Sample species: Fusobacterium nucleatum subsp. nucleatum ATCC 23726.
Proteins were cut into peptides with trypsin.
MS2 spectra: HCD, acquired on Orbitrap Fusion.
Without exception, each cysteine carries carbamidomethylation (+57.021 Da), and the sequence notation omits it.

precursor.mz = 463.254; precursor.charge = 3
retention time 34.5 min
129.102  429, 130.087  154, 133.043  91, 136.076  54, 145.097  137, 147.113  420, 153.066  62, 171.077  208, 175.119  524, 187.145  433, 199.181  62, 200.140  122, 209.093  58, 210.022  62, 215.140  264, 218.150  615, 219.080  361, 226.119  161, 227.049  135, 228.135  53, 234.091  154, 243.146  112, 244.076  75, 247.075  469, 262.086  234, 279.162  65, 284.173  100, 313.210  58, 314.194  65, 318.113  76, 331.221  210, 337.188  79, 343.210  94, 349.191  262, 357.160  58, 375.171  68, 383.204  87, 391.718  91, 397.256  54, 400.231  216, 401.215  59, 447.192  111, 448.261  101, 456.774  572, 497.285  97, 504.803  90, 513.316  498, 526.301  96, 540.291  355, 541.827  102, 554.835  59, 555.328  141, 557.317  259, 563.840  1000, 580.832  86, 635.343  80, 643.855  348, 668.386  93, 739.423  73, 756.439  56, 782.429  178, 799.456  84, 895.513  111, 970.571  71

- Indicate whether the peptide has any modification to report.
  Negative.

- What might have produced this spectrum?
  TCTLLNKPERR
Confidence in the match: secure

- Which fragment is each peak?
  175.119 is y1, 331.221 is y2, 557.317 is y4, 279.162 is y4++, 343.210 is y5++, 799.456 is y6, 400.231 is y6++, 456.774 is y7++, 513.316 is y8++, 563.840 is y9++, 643.855 is y10++, 262.086 is b2, 313.210 is y2-H2O, 314.194 is y2-NH3, 540.291 is y4-NH3, 668.386 is y5-NH3, 782.429 is y6-NH3, 391.718 is y6-NH3++, 895.513 is y7-NH3, 448.261 is y7-NH3++, 504.803 is y8-NH3++, 554.835 is y9-H2O++, 555.328 is y9-NH3++, 635.343 is y10-NH3++, 244.076 is b2-H2O, 234.091 is a2, 187.145 is internal TL-CO, 200.140 is internal LN-CO, 215.140 is internal TL, 228.135 is internal LN, 243.146 is internal NK, 357.160 is internal CTL-H2O, 375.171 is internal CTL, 383.204 is internal PER, 133.043 is immonium C(cam)

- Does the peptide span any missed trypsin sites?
  Uncut after R10; total 1.

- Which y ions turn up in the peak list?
  y1, y2, y4, y5, y6, y7, y8, y9 and y10.